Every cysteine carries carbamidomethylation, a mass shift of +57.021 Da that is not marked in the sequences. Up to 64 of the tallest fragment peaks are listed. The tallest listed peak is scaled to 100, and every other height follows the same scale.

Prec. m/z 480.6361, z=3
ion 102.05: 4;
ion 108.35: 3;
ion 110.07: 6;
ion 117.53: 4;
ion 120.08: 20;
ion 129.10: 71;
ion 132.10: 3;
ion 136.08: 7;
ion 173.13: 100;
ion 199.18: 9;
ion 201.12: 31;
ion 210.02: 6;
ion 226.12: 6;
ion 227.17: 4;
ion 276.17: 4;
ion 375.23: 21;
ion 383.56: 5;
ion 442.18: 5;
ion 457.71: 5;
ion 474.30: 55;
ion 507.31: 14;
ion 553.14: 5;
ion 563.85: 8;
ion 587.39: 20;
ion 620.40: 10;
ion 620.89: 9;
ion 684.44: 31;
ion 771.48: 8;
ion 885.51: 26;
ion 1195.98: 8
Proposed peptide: SLLLKNSPLVSRL
How sure: firm
Not ruled out: none
PTMs: none | Elemental formula: C65H118N18O18 | Calculated monoisotopic mass: 1438.8871 Da | Precursor error: -0.5 ppm | Bond coverage: 10 of 12 | Observed mass: 1438.886 Da | Residues the ladder does not order: S1-L2, S11-R12
Ions assigned: 132.10: y1+, 173.13: a2+, 199.18: int(LL-CO), 201.12: b2+, 227.17: int(LL), 375.23: y3+, 474.30: y4+, 507.31: y9++, 563.85: y10++, 587.39: y5+, 620.40: y11++, 684.44: y6+, 771.48: y7+, 885.51: y8+

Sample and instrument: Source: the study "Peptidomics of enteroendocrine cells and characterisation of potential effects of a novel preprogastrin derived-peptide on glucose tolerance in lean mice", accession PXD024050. Sample: Mus musculus. Protease: none. Data acquired on Q Exactive.